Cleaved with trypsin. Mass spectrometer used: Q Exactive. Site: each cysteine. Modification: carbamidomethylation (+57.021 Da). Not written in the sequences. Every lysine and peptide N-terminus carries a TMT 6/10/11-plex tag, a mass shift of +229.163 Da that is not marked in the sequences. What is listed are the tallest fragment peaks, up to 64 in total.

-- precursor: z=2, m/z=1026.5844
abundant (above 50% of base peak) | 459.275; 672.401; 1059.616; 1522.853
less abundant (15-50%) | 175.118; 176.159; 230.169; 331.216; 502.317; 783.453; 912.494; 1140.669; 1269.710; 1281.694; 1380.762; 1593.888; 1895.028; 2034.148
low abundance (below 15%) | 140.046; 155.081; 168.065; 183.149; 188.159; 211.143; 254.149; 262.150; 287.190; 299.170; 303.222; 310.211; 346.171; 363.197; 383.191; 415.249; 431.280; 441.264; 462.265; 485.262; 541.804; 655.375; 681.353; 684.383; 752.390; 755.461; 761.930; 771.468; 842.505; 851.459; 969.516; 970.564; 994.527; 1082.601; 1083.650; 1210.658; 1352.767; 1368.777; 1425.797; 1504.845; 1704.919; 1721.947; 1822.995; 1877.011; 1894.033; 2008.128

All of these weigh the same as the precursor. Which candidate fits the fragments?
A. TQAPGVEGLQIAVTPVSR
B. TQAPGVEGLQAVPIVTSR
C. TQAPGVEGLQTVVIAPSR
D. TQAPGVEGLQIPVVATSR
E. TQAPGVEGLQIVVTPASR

The answer is B.

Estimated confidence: 0.99
Annotated peaks: internal PG at 155.081 | y_1 at 175.118 | internal PI-CO at 183.149 | internal PI at 211.143 | intact tag at 230.169 | internal PGV at 254.149 | y_2 at 262.150 | internal GLQ at 299.170 | a_1 at 303.222 | internal VPI at 310.211 | b_1 at 331.216 | y_3-NH3 at 346.171 | y_3 at 363.197 | internal PGVE at 383.191 | a_2 at 431.280 | b_2-H2O at 441.264 | b_2 at 459.275 | y_4 at 462.265 | a_3 at 502.317 | y_6-NH3 at 655.375 | y_6 at 672.401 | b_5 at 684.383 | a_6 at 755.461 | y_15^2+ at 761.930 | y_7 at 771.468 | b_6 at 783.453 | y_8 at 842.505 | b_7 at 912.494 | b_8 at 969.516 | y_9 at 970.564 | b_9 at 1082.601 | y_10 at 1083.650 | y_11 at 1140.669 | b_10 at 1210.658 | y_12 at 1269.710 | b_11 at 1281.694 | a_12 at 1352.767 | y_13 at 1368.777 | b_12 at 1380.762 | y_14 at 1425.797 | y_15-H2O at 1504.845 | y_15 at 1522.853 | y_16 at 1593.888 | y_17-NH3 at 1704.919 | y_17 at 1721.947